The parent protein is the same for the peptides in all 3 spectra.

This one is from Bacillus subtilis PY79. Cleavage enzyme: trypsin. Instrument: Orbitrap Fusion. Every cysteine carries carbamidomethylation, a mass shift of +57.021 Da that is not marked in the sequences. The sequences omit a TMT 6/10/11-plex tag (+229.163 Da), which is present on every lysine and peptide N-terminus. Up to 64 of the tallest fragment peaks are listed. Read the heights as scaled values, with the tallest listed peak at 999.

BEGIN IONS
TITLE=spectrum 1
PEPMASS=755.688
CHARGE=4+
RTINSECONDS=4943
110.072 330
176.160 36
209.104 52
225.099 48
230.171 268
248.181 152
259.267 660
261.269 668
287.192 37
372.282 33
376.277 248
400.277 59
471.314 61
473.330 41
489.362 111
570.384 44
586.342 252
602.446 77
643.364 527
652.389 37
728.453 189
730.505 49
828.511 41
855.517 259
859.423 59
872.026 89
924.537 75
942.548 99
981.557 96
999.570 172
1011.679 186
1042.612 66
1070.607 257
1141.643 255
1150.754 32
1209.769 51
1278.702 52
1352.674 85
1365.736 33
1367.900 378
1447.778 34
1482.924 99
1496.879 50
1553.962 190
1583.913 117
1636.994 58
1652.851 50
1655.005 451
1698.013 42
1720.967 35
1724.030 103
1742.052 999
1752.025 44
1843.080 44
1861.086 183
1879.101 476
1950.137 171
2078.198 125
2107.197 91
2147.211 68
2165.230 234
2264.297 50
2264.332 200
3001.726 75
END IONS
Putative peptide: GLADGLVSGAAHSTADTVRPALQIIK
Confidence: 0.99
Peak annotations: imm(H) at 110.072, AH internal at 209.104, HS internal at 225.099, intact tag at 230.171, b1+ at 287.192, a2+ at 372.282, y1+ at 376.277, b2+ at 400.277, b3+ at 471.314, y2+ at 489.362, b4+ at 586.342, y3+ at 602.446, b5+ at 643.364, y4+ at 730.505, b7+ at 855.517, b8-H2O+ at 924.537, b8+ at 942.548, b9-H2O+ at 981.557, b9+ at 999.570, y7+ at 1011.679, a10+ at 1042.612, b10+ at 1070.607, b11+ at 1141.643, y8-NH3+ at 1150.754, b12+ at 1278.702, b13+ at 1365.736, y10+ at 1367.900, y11+ at 1482.924, y12+ at 1553.962, y13-H2O+ at 1636.994, b16+ at 1652.851, y13+ at 1655.005, y14-H2O+ at 1724.030, y14+ at 1742.052, y15-H2O+ at 1861.086, y15+ at 1879.101, y16+ at 1950.137, y18+ at 2078.198, y19-H2O+ at 2147.211, y19+ at 2165.230, y20+ at 2264.297

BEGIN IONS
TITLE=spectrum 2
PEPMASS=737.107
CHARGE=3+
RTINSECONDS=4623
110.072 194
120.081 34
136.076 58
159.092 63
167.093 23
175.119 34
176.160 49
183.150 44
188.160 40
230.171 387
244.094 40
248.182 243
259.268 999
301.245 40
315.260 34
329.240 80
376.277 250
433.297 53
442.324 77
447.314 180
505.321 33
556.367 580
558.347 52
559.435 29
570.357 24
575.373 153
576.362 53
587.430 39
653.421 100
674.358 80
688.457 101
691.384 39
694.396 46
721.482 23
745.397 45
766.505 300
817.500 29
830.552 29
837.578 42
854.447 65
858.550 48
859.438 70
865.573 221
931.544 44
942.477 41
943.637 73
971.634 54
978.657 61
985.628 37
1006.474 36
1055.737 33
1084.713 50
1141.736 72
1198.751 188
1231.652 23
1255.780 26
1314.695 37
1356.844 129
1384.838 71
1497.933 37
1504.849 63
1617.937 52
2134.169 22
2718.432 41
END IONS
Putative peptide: VLNPIVIGNENEIQAK
Confidence: 0.99
Peak annotations: intact tag at 230.171, a1+ at 301.245, b1+ at 329.240, y1+ at 376.277, b2+ at 442.324, y2+ at 447.314, b3+ at 556.367, y3-NH3+ at 558.347, y3+ at 575.373, b4+ at 653.421, y4+ at 688.457, b5+ at 766.505, y5+ at 817.500, a6+ at 837.578, b6+ at 865.573, y6+ at 931.544, b7+ at 978.657, y9+ at 1231.652

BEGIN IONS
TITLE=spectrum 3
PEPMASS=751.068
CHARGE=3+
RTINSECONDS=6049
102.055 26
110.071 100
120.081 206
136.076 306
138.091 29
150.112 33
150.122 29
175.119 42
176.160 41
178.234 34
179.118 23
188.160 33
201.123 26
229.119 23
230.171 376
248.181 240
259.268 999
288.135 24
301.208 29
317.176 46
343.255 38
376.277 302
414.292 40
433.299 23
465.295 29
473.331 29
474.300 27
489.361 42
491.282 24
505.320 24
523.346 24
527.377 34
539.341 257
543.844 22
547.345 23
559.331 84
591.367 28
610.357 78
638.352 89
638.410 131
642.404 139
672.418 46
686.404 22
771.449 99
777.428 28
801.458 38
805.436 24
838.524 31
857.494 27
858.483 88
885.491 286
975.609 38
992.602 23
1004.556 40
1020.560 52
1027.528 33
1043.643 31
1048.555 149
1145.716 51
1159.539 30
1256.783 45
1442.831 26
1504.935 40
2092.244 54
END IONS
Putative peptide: ALLDENYFGTM[Oxidation]LVYK
Confidence: 0.90
Peak annotations: imm(E) at 102.055, imm(F) at 120.081, imm(Y) at 136.076, intact tag at 230.171, b1+ at 301.208, y1+ at 376.277, b2+ at 414.292, b3+ at 527.377, y2+ at 539.341, y3+ at 638.410, b4+ at 642.404, b5+ at 771.449, a6+ at 857.494, b6+ at 885.491, y7-CH4SO+ at 992.602, a7+ at 1020.560, b7+ at 1048.555

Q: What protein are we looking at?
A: Phosphate acetyltransferase (pta, P39646).

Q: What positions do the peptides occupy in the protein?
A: VLNPIVIGNENEIQAK (41-56), ALLDENYFGTMLVYK (101-115), GLADGLVSGAAHSTADTVRPALQIIK (116-141).

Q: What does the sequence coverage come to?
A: Coverage: 57 of 323 residues, 18%.